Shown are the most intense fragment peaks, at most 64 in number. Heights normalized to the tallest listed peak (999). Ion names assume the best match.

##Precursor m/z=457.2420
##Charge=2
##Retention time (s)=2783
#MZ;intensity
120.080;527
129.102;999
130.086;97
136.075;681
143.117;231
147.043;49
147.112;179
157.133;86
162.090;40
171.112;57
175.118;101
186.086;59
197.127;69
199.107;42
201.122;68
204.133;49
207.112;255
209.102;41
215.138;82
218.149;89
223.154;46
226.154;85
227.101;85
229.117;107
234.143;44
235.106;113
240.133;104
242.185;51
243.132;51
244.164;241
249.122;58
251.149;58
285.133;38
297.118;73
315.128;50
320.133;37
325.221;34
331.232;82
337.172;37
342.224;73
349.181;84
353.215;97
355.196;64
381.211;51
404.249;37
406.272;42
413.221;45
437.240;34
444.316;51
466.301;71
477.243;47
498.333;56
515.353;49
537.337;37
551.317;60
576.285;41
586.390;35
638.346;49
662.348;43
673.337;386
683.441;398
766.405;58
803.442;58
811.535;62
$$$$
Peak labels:
y1 +K	147.112
y2 +G	204.133
y4 +SL	404.249
y5 +F	551.317
y7 +SQ	766.405
b2 +FS	235.106
y1-H2O	129.102
y1-NH3	130.086
y6-NH3	662.348
a2	207.112
immonium F	120.080
Leading candidate: FSQFSLGK (firm)
Chemical formula: C43H64N10O12
Precursor mass error: -1.2 ppm
Intensity explained: 33%
From protein: Killer toxin-resistance protein 5 (KRE5, P22023)
Residues: 392-399
Species: Saccharomyces cerevisiae
Measured neutral mass: 912.469 Da

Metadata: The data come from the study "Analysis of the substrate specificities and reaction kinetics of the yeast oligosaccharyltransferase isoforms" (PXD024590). The origin of the sample is Saccharomyces cerevisiae. Conditions of this sample: strain: BY4742 derivative; material: purified oligosaccharyltransferase complex; genotype: OST3 complex only (ost6 deletion, OST3 overexpression, OST4-1D4 tag); extract: tryptic peptides, EndoH deglycosylated. Peptides were produced with trypsin as the protease. How were the spectra acquired? On Q Exactive, using HCD.